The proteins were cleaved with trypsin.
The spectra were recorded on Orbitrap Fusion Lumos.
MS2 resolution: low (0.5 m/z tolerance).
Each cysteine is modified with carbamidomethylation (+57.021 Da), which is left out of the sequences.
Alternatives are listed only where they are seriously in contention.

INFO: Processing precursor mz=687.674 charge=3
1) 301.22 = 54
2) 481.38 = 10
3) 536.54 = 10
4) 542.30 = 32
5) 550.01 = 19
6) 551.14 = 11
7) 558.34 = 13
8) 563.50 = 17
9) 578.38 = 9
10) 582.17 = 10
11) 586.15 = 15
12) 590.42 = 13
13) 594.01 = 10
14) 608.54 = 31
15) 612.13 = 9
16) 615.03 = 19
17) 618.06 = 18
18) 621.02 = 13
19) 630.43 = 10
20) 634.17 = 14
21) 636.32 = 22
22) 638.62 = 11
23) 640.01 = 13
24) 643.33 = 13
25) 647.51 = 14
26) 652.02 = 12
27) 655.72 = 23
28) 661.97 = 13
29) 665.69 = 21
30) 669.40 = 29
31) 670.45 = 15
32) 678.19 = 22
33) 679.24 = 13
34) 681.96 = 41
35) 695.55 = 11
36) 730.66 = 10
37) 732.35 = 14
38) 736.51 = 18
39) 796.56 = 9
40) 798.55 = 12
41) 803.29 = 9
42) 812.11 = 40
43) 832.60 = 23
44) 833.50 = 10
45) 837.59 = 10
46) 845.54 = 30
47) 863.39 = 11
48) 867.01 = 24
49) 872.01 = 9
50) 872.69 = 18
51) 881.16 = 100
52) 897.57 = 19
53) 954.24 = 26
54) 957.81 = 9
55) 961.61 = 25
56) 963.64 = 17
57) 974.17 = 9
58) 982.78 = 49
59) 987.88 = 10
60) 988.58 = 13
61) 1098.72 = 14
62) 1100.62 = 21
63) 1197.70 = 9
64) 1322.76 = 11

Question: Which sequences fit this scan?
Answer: {"PGNGICHQVHKENFAAPGK": 0.99}

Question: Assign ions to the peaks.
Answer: 301.22 -> y3, 481.38 -> y9^2, 550.01 -> y10^2, 590.42 -> y6, 615.03 -> b11^2, 681.96 -> p-18^3, 732.35 -> y13^2, 736.51 -> b7 or b13^2, 812.11 -> y14^2, 845.54 -> b15^2, 881.16 -> b16^2, 954.24 -> y17^2, 961.61 -> y9, 963.64 -> b9, 982.78 -> y18^2, 1098.72 -> y10, 1100.62 -> b10, 1197.70 -> y11

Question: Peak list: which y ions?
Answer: y3, y6, y9, y10, y11, y13, y14, y17 and y18.

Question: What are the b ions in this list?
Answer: b9, b10, b11, b15 and b16.

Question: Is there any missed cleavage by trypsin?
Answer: Yes; the enzyme missed 1, after K11.

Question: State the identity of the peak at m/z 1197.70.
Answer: Ion: y11. m/z: 1197.70. Corresponds to the last 11 residues (VHKENFAAPGK), charge 1+.